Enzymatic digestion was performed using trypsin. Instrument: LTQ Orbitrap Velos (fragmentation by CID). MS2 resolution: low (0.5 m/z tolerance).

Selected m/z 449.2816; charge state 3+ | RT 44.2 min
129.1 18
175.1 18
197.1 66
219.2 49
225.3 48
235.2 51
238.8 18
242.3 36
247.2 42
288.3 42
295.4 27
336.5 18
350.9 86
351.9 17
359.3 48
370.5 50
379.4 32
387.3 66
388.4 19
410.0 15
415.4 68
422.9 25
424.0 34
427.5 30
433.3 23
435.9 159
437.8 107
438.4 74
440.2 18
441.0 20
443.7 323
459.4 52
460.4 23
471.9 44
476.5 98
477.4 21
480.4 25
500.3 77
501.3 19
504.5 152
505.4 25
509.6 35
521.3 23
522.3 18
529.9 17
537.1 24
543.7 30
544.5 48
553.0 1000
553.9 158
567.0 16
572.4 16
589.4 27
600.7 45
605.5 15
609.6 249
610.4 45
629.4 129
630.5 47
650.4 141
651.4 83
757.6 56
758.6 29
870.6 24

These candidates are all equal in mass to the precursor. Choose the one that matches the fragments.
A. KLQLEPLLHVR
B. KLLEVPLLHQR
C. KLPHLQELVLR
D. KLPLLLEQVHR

KLPHLQELVLR, option C.

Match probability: 99%
Annotation: 225.3 = b2-NH3; 242.3 = b2; 288.3 = y2; 295.4 = b5++; 359.3 = b6++; 379.4 = y6++; 387.3 = y3; 388.4 = y3 iso1; 424.0 = b7++; 435.9 = y7++; 443.7 = precursor-H2O+++; 459.4 = b4-NH3; 476.5 = b4; 477.4 = b4 iso1; 480.4 = b8++; 500.3 = y4; 501.3 = y4 iso1; 504.5 = y8++; 553.0 = y9++; 589.4 = b5; 609.6 = y10++; 629.4 = y5; 630.5 = y5 iso1; 757.6 = y6; 758.6 = y6 iso1; 870.6 = y7